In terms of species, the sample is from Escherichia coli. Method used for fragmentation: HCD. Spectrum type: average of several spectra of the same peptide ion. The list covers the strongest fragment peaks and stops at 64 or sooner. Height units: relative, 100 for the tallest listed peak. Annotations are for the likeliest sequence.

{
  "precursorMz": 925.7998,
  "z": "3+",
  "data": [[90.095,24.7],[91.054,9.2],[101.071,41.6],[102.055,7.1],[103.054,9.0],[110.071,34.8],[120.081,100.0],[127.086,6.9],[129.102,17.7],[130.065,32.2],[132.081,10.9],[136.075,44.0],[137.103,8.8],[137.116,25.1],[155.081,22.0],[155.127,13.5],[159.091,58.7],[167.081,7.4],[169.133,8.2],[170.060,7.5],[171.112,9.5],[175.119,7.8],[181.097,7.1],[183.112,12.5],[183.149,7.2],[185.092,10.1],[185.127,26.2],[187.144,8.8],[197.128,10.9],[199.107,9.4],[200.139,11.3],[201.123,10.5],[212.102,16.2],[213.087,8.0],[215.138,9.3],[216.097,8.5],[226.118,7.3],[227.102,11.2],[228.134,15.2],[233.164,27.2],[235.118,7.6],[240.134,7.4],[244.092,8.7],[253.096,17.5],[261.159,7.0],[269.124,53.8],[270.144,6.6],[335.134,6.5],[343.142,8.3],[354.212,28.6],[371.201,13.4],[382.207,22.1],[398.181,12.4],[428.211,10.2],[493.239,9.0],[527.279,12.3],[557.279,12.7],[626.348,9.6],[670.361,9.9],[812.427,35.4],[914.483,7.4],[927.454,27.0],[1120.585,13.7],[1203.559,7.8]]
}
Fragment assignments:
ion	m/z
y2^2+	181.097
y4-NH3	557.279
b3-H2O	398.181
imm Q	101.071
imm E	102.055
imm Y	136.075
imm W	159.091
Sequences that fit:
#1 WTQPGNIVTNGAYTLK[Carbamidomethyl]DWVVNER[Carbamidomethyl] | 45%
#2 LAGPM[Oxidation]QAWGQPTFEGTRPTGRFPTR | 15%
#3 WTQPGNIVTNGAYTLKD[Carbamidomethyl]WVVNER[Carbamidomethyl] | 10%
#4 WTQPGNIVTNGAYTLKDWVVNE[Carbamidomethyl]R[Carbamidomethyl] | 5%